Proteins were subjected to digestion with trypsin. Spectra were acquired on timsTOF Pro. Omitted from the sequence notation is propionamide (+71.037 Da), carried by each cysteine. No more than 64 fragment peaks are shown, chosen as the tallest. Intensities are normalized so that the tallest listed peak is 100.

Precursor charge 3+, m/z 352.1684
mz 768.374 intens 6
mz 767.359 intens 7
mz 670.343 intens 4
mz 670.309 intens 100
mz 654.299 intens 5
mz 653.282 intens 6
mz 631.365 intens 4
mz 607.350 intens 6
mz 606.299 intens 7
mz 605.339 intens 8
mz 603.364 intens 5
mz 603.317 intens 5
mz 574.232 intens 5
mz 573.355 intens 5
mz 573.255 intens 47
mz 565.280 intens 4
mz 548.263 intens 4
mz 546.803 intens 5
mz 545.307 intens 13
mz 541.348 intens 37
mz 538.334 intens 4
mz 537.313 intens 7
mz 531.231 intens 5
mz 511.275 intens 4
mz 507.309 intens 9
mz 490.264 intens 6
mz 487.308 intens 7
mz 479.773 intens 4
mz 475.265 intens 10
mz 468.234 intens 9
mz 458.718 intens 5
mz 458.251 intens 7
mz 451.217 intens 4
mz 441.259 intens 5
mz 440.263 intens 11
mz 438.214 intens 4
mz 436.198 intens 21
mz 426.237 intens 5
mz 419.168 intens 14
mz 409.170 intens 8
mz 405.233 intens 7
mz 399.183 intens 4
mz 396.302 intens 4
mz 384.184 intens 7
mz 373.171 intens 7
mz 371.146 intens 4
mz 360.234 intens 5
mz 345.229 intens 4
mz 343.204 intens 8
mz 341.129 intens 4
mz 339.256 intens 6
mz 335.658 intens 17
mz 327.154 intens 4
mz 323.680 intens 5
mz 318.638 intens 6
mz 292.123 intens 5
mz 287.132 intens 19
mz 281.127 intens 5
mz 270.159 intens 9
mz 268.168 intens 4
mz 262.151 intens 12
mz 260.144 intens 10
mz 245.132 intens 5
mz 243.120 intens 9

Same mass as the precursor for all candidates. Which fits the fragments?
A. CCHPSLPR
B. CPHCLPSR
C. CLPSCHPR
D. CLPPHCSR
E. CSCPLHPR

D

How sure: firm, 99%
What each peak is: 260.144 a2+; 262.151 y2+; 287.132 y4++; 335.658 y5++; 384.184 y6++; 419.168 y3-NH3+; 436.198 y3+; 573.255 y4+; 653.282 y5-NH3+; 670.309 y5+; 767.359 y6+